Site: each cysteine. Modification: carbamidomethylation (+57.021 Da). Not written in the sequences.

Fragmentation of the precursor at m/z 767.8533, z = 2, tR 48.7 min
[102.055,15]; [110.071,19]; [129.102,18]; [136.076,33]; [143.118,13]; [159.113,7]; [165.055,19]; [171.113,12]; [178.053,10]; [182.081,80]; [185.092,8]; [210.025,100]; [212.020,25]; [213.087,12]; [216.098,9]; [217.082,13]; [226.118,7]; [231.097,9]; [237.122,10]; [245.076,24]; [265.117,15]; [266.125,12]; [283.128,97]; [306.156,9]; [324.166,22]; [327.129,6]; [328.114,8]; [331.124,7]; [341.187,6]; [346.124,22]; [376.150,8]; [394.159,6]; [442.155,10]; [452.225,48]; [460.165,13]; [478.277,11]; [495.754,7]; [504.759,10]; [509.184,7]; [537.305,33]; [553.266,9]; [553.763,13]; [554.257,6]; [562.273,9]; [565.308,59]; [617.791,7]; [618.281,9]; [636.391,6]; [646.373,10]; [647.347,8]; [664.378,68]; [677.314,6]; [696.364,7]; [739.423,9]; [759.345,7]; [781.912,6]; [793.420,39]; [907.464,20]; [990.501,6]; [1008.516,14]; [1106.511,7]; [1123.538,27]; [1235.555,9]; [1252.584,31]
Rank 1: SVHQLVENTDETY
How sure: 99%
Other possibilities: n/a
Modifications: none | Elemental formula: C65H99N17O26 | Monoisotopic mass: 1533.6947 Da | Cleavages seen: 10 of 12 | Measured neutral mass: 1533.692 Da | Order not shown by the fragments: S1-H3
Fragment ions: Imm-E = 102.06 | Imm-H = 110.07 | Imm-Y = 136.08 | a2 = 159.11 | y1 = 182.08 | internal ET-H2O = 213.09 | internal NT = 216.10 | internal TD = 217.08 | internal ET = 231.10 | internal DE = 245.08 | y2-H2O = 265.12 | internal HQ = 266.13 | y2 = 283.13 | b3-H2O = 306.16 | b3 = 324.17 | internal TDE-H2O = 328.11 | internal NTD = 331.12 | internal TDE = 346.12 | y3-H2O = 394.16 | b4 = 452.23 | internal ENTD = 460.17 | internal VHQL = 478.28 | b9-H2O^2 = 495.75 | b9^2 = 504.76 | y4-H2O = 509.18 | b10-H2O^2 = 553.27 | b10-NH3^2 = 553.76 | b10^2 = 562.27 | b5 = 565.31 | b11-H2O^2 = 617.79 | b11-NH3^2 = 618.28 | b6-H2O = 646.37 | b6-NH3 = 647.35 | b6 = 664.38 | b12^2 = 677.31 | parent-NH3^2 = 759.35 | b7 = 793.42 | b8 = 907.46 | b9-H2O = 990.50 | b9 = 1008.52 | b10-NH3 = 1106.51 | b10 = 1123.54 | b11-NH3 = 1235.56 | b11 = 1252.58

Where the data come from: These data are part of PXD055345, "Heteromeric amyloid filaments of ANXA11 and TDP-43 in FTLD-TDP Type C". The sample originates from Homo sapiens. The sample: material: prefrontal cortex, sarkosyl-insoluble filament extract; clinical group: FTLD-TDP type C; extract: sarkosyl-insoluble, chymotrypsin digest; fraction: 2. Proteins were proteolysed with chymotrypsin. Spectra were acquired by HCD fragmentation; the instrument was Q Exactive Plus.